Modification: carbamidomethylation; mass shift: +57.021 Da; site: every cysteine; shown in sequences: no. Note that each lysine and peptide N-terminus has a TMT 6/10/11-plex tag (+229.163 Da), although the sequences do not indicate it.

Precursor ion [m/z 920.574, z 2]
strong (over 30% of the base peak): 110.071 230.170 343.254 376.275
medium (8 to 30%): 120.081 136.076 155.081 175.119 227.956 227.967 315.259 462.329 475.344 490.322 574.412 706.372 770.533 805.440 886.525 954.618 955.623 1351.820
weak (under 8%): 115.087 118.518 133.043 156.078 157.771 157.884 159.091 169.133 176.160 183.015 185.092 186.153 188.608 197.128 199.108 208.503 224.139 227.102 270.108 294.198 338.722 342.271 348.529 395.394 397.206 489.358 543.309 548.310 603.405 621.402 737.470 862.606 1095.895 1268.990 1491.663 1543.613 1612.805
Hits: {"IFPALDPSPVVVK": 0.99}
Modified residues: only the fixed ones
Chemical formula: C83[13C]8H148N16[15N]2O21
Intensity explained: 46%
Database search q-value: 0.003
Observed mass: 1839.133 Da
Order taken from the database: P3-D6, P7-S8, P9-V10
Ions assigned: immonium F = 120.081, cleaved tag = 230.170, a1 = 315.259, b1 = 343.254, y1 = 376.275, internal PALD = 397.206, a2 = 462.329, y2 = 475.344, b2 = 490.322, y3 = 574.412, y5 = 770.533, b6 = 886.525, y7 = 954.618

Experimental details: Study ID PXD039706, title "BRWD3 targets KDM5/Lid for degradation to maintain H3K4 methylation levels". Species of origin: Drosophila melanogaster. Recorded for this sample: material: embryos; time: 18-24 h after egg laying; extract: anti-HA immunoprecipitation; mixed conditions: BRWD3-HA IP and Oregon-R control IP, 3 replicates each. The protease used was trypsin. Instrument: Orbitrap Fusion (fragmentation by HCD).